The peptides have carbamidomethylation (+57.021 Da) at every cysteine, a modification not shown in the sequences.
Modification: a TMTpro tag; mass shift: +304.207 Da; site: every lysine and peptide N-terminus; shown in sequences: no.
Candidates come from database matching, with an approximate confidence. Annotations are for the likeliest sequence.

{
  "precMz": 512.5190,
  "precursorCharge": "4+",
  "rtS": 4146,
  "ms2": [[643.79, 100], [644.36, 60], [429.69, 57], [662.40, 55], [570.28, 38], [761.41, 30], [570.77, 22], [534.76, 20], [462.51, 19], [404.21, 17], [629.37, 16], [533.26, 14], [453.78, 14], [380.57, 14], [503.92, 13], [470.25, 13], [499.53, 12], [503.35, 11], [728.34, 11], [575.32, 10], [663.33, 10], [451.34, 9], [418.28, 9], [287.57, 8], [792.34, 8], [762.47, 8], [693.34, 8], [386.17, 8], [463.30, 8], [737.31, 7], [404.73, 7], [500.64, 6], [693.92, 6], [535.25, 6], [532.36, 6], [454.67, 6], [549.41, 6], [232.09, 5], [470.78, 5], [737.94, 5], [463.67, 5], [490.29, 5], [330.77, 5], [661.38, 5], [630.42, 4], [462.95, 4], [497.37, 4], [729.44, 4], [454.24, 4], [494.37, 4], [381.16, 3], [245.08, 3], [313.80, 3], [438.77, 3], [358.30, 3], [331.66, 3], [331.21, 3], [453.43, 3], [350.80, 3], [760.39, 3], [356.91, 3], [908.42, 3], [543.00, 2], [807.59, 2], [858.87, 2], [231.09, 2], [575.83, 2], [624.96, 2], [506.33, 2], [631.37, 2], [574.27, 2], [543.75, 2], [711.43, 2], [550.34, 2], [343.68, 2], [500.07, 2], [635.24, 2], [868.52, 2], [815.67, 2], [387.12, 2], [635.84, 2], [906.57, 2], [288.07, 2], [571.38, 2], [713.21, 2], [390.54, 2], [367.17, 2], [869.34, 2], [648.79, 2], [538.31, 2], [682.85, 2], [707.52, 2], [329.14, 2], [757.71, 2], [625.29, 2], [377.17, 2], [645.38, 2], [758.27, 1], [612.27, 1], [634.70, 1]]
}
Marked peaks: 331.21 y(2) +RR; 574.27 y(4) +NE; 287.57 y(4)++; 470.25 y(7)++ +HLD; 534.76 y(8)++ +E; 570.28 y(9)++ +A; 380.57 y(9)+++; 643.79 y(10)++ +F; 429.69 y(10)+++; 418.28 b(1) +I; 533.26 b(2) +D; 662.40 b(3) +E; 761.41 b(4) +V; 908.42 b(5) +F; 728.34 b(10)-H2O++; 663.33 b(3) iso1; 762.47 b(4) iso1
Call: IDEVFAEHLDNERR, probability 0.99
Molecular formula: C82[13C]7H140N24[15N]2O29; Error: +0.7 ppm; Matched intensity: 47%; Bond coverage: 9 of 13; From protein: Transcriptional regulator, MarR family (KY5_1490c, A0A291Q4Q1); Location: 131-144; Observed mass: 2046.047 Da; Order not fixed by the main ion series: H8-D10, N11-E12

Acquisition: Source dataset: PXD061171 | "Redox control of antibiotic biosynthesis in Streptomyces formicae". Source organism: Streptomyces formicae. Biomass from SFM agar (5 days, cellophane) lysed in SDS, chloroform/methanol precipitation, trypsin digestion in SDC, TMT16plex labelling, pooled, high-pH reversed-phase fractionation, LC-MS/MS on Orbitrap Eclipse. Recorded for this sample: material: whole-cell biomass; medium: SFM agar; time: 5 days growth. Protease used: trypsin. The instrument was Orbitrap Eclipse, and the fragmentation method was CID. Fragments were measured at unit resolution, so match them within 0.5 m/z.